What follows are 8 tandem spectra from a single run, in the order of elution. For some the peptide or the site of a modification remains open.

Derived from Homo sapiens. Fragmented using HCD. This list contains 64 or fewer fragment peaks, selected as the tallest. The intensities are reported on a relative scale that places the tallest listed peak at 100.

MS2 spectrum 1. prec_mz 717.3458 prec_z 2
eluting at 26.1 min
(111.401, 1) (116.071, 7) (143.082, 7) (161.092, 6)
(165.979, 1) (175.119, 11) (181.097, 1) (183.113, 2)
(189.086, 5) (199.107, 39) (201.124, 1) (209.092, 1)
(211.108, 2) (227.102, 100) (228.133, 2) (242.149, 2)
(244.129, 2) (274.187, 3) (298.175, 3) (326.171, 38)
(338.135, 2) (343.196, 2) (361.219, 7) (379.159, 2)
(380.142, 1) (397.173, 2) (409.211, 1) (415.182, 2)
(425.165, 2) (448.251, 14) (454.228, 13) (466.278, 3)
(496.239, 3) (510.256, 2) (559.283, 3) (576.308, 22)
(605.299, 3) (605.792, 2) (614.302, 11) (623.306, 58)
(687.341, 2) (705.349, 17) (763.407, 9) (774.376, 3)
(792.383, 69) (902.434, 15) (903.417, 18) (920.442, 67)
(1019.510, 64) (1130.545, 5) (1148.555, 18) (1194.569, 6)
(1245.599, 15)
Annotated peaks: 161.092 a2; 175.119 y1; 181.097 int TP-H2O; 189.086 b2; 199.107 int TP; 209.092 int PE-H2O; 227.102 int PE; 228.133 int VQ; 274.187 y2; 326.171 int PEV; 361.219 y3; 397.173 b4-H2O; 415.182 b4; 448.251 y4; 454.228 int PEVQ; 496.239 b5-H2O; 510.256 y9²⁺; 559.283 y5-NH3; 576.308 y5; 614.302 y11-H2O²⁺; 623.306 y11²⁺; 687.341 y6-H2O; 705.349 y6; 774.376 y7-H2O; 792.383 y7; 902.434 y8-H2O; 903.417 y8-NH3; 920.442 y8; 1019.510 y9; 1130.545 y10-H2O; 1148.555 y10; 1245.599 y11
Peptide call: STPEVQSEQSSVR (confidence 99%)
Mods: none | Error: -1.6 ppm | Backbone bonds with an ion: 11 of 12 | Source protein: Sperm acrosome membrane-associated protein 1 (SPACA1, Q9HBV2) | Protein positions: 256-268 | Taxon: Homo sapiens | Observed mass: 1432.677 Da

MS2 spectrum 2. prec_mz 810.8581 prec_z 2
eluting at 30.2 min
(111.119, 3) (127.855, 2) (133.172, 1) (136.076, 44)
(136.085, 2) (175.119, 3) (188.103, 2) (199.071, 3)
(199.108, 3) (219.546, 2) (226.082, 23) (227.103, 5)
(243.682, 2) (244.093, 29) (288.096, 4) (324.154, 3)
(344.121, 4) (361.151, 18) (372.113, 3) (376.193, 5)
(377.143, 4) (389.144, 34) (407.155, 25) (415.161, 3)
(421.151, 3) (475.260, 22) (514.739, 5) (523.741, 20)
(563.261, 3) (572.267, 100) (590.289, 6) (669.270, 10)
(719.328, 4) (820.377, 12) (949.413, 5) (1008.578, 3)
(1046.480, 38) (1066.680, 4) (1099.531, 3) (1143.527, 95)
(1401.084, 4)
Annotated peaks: 136.076 immonium Y; 175.119 y1; 199.108 int PE-CO; 226.082 b2-H2O; 227.103 int PE; 244.093 b2; 324.154 int PPE; 376.193 y3; 389.144 b3-H2O; 407.155 b3; 475.260 y4; 514.739 y9-H2O²⁺; 523.741 y9²⁺; 563.261 y10-H2O²⁺; 572.267 y10²⁺; 590.289 y5; 669.270 int PPETED; 719.328 y6; 820.377 y7; 949.413 y8; 1046.480 y9; 1143.527 y10
Peptide call: ENYAPPETEDVSNR (confidence 99%)
Mods: none | Error: -2.9 ppm | Backbone bonds with an ion: 11 of 13 | Source protein: Sperm acrosome membrane-associated protein 1 (SPACA1, Q9HBV2) | Protein positions: 60-73 | Taxon: Homo sapiens | Observed mass: 1619.702 Da

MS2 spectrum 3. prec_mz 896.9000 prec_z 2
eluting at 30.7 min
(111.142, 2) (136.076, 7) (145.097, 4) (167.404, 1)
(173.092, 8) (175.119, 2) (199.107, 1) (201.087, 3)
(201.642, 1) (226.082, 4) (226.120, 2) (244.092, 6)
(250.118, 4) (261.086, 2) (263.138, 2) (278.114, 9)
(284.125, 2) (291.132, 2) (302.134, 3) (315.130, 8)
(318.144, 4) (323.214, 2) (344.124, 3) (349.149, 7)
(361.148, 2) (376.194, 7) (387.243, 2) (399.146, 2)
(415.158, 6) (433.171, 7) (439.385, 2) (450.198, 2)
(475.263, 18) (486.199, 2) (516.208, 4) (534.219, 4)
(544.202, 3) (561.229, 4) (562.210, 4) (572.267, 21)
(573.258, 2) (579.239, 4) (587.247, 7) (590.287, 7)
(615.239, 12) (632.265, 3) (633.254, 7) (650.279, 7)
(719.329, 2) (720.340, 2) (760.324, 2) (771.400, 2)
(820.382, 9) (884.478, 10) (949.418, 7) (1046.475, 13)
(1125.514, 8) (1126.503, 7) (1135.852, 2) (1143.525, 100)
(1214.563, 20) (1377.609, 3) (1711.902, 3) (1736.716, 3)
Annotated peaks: 136.076 immonium Y; 145.097 a2; 173.092 b2; 175.119 y1; 201.087 int AE; 226.082 int EN-H2O; 244.092 int EN; 250.118 int NY-CO; 278.114 int NY; 284.125 b3-H2O; 302.134 b3; 315.130 int AEN; 349.149 int NYA; 376.194 y3; 399.146 b4-NH3; 475.263 y4; 561.229 b5-H2O; 562.210 b5-NH3; 572.267 y10²⁺; 573.258 y5-NH3; 579.239 b5; 590.287 y5; 632.265 b6-H2O; 633.254 b6-NH3; 650.279 b6; 719.329 y6; 820.382 y7; 949.418 y8; 1046.475 y9; 1125.514 y10-H2O; 1126.503 y10-NH3; 1143.525 y10; 1214.563 y11
Peptide call: TAENYAPPETEDVSNR (confidence 99%)
Mods: none | Error: -3.2 ppm | Backbone bonds with an ion: 12 of 15 | Source protein: Sperm acrosome membrane-associated protein 1 (SPACA1, Q9HBV2) | Protein positions: 58-73 | Taxon: Homo sapiens | Observed mass: 1791.785 Da

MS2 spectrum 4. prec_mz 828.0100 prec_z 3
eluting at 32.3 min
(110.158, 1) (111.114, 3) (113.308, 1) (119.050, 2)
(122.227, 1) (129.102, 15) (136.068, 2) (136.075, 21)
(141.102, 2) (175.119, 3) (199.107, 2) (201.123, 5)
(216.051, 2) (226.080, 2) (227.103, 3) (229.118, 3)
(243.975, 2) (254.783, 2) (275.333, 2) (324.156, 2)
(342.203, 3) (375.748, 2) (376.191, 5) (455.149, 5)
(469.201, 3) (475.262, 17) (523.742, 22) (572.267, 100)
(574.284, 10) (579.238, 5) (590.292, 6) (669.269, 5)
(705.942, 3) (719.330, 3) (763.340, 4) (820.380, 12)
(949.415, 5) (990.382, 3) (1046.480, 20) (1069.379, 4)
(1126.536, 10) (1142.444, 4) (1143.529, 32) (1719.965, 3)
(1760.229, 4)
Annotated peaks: 136.075 immonium Y; 175.119 y1; 199.107 int PE-CO; 226.080 b2-H2O; 227.103 int PE; 324.156 int PPE; 376.191 y3; 455.149 b4-H2O; 475.262 y4; 523.742 y9²⁺; 572.267 y10²⁺; 590.292 y5; 669.269 int PPETED; 719.330 y6; 820.380 y7; 949.415 y8; 1046.480 y9; 1143.529 y10
Peptide call: ENNDSETAEN[Deamidated]YAPPETEDVSNR (confidence 70%); or ENNDSETAENYAPPETEDVSNR via the M+1 peak (confidence 20%)
Source protein: Sperm acrosome membrane-associated protein 1 (SPACA1, Q9HBV2) | Protein positions: 52-73 | Taxon: Homo sapiens | Observed mass: 2481.008 Da

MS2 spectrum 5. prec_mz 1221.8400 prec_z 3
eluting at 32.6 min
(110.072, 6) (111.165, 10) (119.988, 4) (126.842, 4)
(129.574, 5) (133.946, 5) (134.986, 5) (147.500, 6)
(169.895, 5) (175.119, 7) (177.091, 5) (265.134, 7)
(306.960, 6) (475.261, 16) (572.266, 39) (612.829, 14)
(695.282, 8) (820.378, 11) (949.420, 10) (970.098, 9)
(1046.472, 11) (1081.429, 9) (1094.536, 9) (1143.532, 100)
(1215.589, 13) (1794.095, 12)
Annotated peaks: 110.072 immonium H; 175.119 y1; 475.261 y4; 572.266 y10²⁺; 820.378 y7; 949.420 y8; 1046.472 y9; 1143.532 y10
Peptide call: LAHEGEGEEETENNDSETAENYAPPETEDVSNR via the M+1 peak (confidence 40%); or LAHEGEGEEETENNDSETAEN[Deamidated]YAPPETEDVSNR (confidence 5%); or LAHEGEGEEETENN[Deamidated]DSETAENYAPPETEDVSNR (confidence 5%); or LAHEGEGEEETEN[Deamidated]NDSETAENYAPPETEDVSNR (confidence 5%)
Observed mass: 3662.498 Da (M+1 peak)

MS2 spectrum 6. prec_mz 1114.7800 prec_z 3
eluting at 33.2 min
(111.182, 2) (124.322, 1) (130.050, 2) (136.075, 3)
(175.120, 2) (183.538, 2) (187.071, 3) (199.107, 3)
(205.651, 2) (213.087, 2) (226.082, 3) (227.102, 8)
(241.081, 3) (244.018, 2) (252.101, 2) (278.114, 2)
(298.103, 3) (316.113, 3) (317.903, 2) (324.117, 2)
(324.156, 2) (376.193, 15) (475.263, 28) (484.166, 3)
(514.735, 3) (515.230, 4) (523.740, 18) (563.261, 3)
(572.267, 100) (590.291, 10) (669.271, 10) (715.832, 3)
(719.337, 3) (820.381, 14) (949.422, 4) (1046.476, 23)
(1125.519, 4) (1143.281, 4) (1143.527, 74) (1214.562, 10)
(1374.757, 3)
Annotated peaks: 136.075 immonium Y; 175.120 y1; 187.071 b2; 199.107 int PE-CO; 227.102 int PE; 278.114 int NY; 298.103 b3-H2O; 316.113 b3; 324.156 int PPE; 376.193 y3; 475.263 y4; 484.166 b5-H2O; 514.735 y9-H2O²⁺; 515.230 y9-NH3²⁺; 523.740 y9²⁺; 563.261 y10-H2O²⁺; 572.267 y10²⁺; 590.291 y5; 669.271 int PPETED; 719.337 y6; 820.381 y7; 949.422 y8; 1046.476 y9; 1125.519 y10-H2O; 1143.527 y10; 1214.562 y11
Peptide call: EGEGEEETENNDSETAENYAPPETEDVSNR via the M+1 peak (confidence 65%); or EGEGEEETENN[Deamidated]DSETAENYAPPETEDVSNR (confidence 10%); or EGEGEEETEN[Deamidated]NDSETAENYAPPETEDVSNR (confidence 10%); or EGEGEEETENNDSETAEN[Deamidated]YAPPETEDVSNR (confidence 10%)
Source protein: Sperm acrosome membrane-associated protein 1 (SPACA1, Q9HBV2) | Protein positions: 44-73 | Taxon: Homo sapiens | Observed mass: 3341.318 Da (M+1 peak)

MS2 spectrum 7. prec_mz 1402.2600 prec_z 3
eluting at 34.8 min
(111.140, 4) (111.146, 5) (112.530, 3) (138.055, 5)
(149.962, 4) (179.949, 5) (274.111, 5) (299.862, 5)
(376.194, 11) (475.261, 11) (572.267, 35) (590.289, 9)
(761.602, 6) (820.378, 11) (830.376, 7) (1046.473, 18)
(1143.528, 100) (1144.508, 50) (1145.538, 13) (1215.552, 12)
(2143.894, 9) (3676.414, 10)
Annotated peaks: 376.194 y3; 475.261 y4; 572.267 y10²⁺; 590.289 y5; 820.378 y7; 1046.473 y9; 1143.528 y10
Peptide call: AVQDAGLAHEGEGEEETENNDSETAENYAPPETEDVSNR via the M+1 peak (confidence 55%)
Observed mass: 4203.758 Da (M+1 peak)

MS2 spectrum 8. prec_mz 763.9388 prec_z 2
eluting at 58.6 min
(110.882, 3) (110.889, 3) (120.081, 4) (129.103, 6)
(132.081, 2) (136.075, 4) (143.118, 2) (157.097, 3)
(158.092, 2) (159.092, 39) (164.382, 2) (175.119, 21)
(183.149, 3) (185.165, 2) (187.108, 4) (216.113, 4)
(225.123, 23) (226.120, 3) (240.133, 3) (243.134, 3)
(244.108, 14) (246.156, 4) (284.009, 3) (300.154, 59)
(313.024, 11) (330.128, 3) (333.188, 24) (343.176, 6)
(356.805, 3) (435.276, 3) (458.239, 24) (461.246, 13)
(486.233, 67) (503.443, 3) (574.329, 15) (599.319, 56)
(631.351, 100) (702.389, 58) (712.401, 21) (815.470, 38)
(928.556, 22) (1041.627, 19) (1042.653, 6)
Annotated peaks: 129.103 int VG-CO; 157.097 int VG; 158.092 y1-NH3; 159.092 immonium W; 175.119 y1; 216.113 int GW-CO; 225.123 b2-H2O; 243.134 b2; 244.108 int GW; 246.156 y2; 300.154 b3; 333.188 y3; 343.176 int VGW; 458.239 a4; 461.246 y4; 486.233 b4; 574.329 y5; 599.319 b5; 631.351 y6; 702.389 y7; 712.401 b6; 815.470 y8; 928.556 y9
Peptide call: [Acetyl]-TVGWLLLAGLQSAR (confidence 99%)
Mods: acetylation on the N-terminus | Error: +0.9 ppm | Backbone bonds with an ion: 12 of 13 | Source protein: Sperm acrosome membrane-associated protein 1 (SPACA1, Q9HBV2) | Protein positions: 15-28 | Taxon: Homo sapiens | Observed mass: 1525.863 Da